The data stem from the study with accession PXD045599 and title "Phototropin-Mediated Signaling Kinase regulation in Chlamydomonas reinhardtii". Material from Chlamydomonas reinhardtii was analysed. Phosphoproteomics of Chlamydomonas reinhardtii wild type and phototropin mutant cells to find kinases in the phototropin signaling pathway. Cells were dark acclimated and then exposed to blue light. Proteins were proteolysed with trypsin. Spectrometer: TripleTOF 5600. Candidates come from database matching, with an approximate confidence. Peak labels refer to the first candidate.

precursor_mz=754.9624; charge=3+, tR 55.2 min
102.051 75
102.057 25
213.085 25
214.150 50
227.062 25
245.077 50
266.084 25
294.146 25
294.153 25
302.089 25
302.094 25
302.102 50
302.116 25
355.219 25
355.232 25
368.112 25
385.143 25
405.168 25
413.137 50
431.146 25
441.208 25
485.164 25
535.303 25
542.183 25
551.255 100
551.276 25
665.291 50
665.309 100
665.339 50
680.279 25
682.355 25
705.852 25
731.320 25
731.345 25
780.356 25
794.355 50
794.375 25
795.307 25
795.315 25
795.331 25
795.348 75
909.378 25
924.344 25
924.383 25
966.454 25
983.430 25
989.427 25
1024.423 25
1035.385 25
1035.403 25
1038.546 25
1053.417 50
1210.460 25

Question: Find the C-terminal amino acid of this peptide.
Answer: Lysine (K).

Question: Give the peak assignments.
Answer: {"294.146": "y(2) +M(+15.99)K", "551.255": "y(5) +GAE", "680.279": "y(6) +E", "795.315": "y(7) +D", "924.344": "y(8) +E", "1053.417": "y(9) +E", "355.232": "b(3) +QLL", "909.378": "b(7)", "1210.460": "b(10) +DGE", "731.320": "y(7)-CH4SO", "1035.385": "y(9)-H2O", "983.430": "b(9)-H3PO4", "214.150": "a(2)", "302.094": "internal-EDG"}

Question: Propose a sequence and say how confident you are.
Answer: QLLS(+79.97)EEEDGEEEDEGAEM(+15.99)K
Certainty: 0.99
Not ruled out: none close